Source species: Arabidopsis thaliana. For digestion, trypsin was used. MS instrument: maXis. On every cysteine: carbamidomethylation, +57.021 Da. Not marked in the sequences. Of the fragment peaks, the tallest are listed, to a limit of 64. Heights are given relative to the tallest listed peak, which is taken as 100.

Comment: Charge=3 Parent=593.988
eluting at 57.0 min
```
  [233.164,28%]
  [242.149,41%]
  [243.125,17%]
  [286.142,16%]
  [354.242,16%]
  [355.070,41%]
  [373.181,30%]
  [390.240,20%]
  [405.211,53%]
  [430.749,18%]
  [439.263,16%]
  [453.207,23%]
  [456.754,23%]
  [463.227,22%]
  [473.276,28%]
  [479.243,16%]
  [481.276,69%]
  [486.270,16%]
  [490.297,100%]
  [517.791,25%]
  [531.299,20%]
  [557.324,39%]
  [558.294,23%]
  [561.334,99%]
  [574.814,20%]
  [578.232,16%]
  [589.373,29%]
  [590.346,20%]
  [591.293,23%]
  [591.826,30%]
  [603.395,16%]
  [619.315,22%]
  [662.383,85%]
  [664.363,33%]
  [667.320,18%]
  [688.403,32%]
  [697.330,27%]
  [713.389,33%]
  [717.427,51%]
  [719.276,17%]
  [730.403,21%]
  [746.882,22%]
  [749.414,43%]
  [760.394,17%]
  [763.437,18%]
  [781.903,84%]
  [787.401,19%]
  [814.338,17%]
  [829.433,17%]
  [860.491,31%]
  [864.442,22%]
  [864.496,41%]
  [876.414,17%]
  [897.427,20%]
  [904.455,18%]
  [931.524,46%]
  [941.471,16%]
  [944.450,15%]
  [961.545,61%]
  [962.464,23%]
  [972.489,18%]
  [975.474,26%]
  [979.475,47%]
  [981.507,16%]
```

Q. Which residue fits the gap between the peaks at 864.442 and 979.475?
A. The gap comes to 115.033. The residue that fits is aspartate (D), residue mass 115.027.

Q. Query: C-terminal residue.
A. Arginine (R)

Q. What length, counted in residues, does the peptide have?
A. The peptide has 16 residues.

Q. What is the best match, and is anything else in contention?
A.
* LQYLLGIDDSTATTLR | 99%

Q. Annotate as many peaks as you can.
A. 242.149 b2; 390.240 internal YLL; 405.211 b3; 473.276 y4-17; 490.297 y4; 561.334 y5; 662.383 y6; 688.403 b6; 749.414 y7; 864.442 y8; 979.475 y9

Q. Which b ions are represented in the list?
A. b2, b3 and b6.

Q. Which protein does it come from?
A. Protein TIC110, chloroplastic (AN1_LOCUS753, A0A654E9F5), residues 983 to 998.